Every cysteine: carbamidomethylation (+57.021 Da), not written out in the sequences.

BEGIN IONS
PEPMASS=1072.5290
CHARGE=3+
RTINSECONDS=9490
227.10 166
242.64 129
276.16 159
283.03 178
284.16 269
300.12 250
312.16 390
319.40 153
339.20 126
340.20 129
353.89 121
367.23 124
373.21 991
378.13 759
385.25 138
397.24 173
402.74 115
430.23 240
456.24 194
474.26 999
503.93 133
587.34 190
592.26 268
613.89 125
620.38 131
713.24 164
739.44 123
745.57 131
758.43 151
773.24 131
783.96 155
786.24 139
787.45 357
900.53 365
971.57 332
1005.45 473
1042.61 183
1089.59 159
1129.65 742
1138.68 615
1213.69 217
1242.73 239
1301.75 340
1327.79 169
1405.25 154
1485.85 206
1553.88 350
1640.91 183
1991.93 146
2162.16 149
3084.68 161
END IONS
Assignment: DDFLTGDQLMFEYSPDVISAALSLLTPEK, 99%
Modifications: none | Chemical formula: C145H223N31O49S | Precursor mass error: +0.6 ppm | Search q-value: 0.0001 | Taxon: Sparus aurata | Observed mass: 3214.565 Da | Order not shown by the fragments: D1-F3, L4-T5, G6-L9, M10-Y13, P15-V17, S23-L24, E28-K29
What each peak is: 474.26 = y4; 373.21 = y3; 378.13 = b3; 1129.65 = y11; 1005.45 = b9; 312.16 = PDV internal; 900.53 = y8; 787.45 = y7; 1553.88 = y15; 971.57 = y9; 592.26 = b5; 300.12 = SPD internal; 1242.73 = y12; 456.24 = y4-18; 587.34 = y5; 1042.61 = y10; 1640.91 = y16; 227.10 = PE internal; 276.16 = y2

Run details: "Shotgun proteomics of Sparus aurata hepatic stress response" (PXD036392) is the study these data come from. This sample is of Sparus aurata origin. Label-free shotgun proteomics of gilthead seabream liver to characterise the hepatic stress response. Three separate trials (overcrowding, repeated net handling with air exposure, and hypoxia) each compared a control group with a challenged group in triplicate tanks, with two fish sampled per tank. Conditions of this sample: material: liver; trial: net handling; time: 45 days. Protein cleavage by trypsin. MS/MS acquired on Q Exactive.